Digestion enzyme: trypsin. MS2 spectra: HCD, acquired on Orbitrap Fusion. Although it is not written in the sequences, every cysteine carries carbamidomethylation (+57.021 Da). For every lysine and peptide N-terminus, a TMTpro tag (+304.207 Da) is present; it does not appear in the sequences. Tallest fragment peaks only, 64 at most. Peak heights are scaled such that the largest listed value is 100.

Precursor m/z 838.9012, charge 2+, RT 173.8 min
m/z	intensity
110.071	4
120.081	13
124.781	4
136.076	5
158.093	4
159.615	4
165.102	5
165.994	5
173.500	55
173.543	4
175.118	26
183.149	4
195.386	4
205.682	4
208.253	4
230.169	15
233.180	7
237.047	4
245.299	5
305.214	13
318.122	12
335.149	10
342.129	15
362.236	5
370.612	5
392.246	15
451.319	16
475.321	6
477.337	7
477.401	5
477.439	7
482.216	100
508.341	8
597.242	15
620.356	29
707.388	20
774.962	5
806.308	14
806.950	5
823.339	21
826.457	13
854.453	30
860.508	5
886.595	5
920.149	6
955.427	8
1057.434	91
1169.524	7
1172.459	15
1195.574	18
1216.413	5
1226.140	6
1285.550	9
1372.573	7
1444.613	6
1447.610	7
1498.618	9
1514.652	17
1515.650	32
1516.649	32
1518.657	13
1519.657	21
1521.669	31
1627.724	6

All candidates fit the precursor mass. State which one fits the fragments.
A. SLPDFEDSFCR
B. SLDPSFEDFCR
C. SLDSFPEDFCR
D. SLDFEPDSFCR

Answer: C

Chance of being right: 0.99
Interpreted peaks: 120.081 [immonium F]; 158.093 [y(1)-NH3]; 175.118 [y(1)]; 305.214 [cleaved tag]; 318.122 [y(2)-NH3]; 335.149 [y(2)]; 342.129 [PED internal]; 392.246 [b(1)]; 477.337 [a(2)]; 482.216 [y(3)]; 597.242 [y(4)]; 620.356 [b(3)]; 707.388 [b(4)]; 806.308 [y(6)-NH3]; 823.339 [y(6)]; 826.457 [a(5)]; 854.453 [b(5)]; 1057.434 [y(8)]; 1172.459 [y(9)]; 1195.574 [b(8)]; 1285.550 [y(10)]